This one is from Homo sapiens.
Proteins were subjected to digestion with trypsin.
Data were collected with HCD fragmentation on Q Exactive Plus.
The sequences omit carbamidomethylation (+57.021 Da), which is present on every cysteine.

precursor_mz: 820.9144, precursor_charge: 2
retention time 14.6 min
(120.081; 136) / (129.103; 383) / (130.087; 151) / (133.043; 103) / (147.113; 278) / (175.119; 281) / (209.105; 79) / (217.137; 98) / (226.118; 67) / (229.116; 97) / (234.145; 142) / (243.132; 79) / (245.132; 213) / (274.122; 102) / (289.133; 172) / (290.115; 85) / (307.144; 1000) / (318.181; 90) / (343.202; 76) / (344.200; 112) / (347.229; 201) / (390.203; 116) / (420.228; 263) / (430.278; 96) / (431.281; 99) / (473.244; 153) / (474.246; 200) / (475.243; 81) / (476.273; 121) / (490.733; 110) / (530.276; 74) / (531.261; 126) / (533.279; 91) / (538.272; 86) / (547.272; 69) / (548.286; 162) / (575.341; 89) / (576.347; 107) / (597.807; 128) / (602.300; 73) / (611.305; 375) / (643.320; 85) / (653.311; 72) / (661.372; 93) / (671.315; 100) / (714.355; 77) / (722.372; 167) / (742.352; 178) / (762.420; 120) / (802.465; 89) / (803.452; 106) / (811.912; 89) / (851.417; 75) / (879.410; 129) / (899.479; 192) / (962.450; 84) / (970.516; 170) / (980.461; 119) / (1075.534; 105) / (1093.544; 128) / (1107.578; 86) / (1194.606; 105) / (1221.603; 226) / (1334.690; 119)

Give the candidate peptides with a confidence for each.
FGLESHAHTIQICK
Estimated confidence: high
Lower-ranked matches: none

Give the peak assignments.
| m/z | ion |
|---|---|
| 120.081 | immonium F |
| 129.103 | y1-H2O |
| 130.087 | y1-NH3 |
| 133.043 | immonium C(cam) |
| 147.113 | y1 |
| 209.105 | HA internal |
| 243.132 | LE internal |
| 274.122 | IC internal |
| 289.133 | y2-H2O |
| 290.115 | y2-NH3 |
| 307.144 | y2 |
| 318.181 | b3 |
| 420.228 | y3 |
| 490.733 | b9^2+ |
| 530.276 | y4-H2O |
| 531.261 | y4-NH3 |
| 538.272 | b10-H2O^2+ |
| 547.272 | b10^2+ |
| 548.286 | y4 |
| 597.807 | y10^2+ |
| 602.300 | b11-H2O^2+ |
| 611.305 | b11^2+ |
| 643.320 | a6 |
| 653.311 | b6-H2O |
| 661.372 | y5 |
| 671.315 | b6 |
| 714.355 | a7 |
| 742.352 | b7 |
| 762.420 | y6 |
| 811.912 | precursor-H2O^2+ |
| 851.417 | a8 |
| 879.410 | b8 |
| 899.479 | y7 |
| 962.450 | b9-H2O |
| 970.516 | y8 |
| 980.461 | b9 |
| 1075.534 | b10-H2O |
| 1093.544 | b10 |
| 1107.578 | y9 |
| 1194.606 | y10 |
| 1221.603 | b11 |
| 1334.690 | b12 |

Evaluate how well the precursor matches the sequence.
Theoretical m/z 820.9143; mass error +0.1 ppm.

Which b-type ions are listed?
b3, b6, b7, b8, b9, b10, b11 and b12.

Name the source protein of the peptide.
ATP-binding cassette sub-family F member 1 (ABCF1, Q8NE71), residues 729 to 742.